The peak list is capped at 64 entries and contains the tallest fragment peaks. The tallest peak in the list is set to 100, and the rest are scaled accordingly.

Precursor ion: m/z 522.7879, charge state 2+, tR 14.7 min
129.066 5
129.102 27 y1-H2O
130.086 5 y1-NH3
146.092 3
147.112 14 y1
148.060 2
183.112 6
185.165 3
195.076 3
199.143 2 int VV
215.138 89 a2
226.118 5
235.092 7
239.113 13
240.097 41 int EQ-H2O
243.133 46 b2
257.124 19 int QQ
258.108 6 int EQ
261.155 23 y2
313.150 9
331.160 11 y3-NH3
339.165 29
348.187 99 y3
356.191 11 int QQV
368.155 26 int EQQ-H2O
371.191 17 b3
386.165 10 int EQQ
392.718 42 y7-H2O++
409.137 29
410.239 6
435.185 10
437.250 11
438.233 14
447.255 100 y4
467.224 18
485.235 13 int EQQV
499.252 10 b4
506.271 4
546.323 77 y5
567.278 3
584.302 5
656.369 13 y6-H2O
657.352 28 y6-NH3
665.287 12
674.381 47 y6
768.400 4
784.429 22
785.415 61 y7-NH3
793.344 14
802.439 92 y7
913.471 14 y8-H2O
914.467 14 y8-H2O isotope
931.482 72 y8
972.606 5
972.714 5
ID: IEQQVVSNK (near certain, 99%)
Theoretical neutral mass: 1043.5611 Da
Explained intensity: 81%
Protein: WD40 domain-containing protein (SS50377_18519, V6LCP2)
Location: 742-750
Protein's organism: Spironucleus salmonicida
Neutral mass: 1043.561 Da
Residues whose order the peaks leave open: none

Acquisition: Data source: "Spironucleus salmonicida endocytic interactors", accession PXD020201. Sample origin: Spironucleus salmonicida. Experimental condition: extract: native anti-HA co-immunoprecipitation eluate. Digestion enzyme: trypsin. Instrument: Orbitrap Fusion Lumos.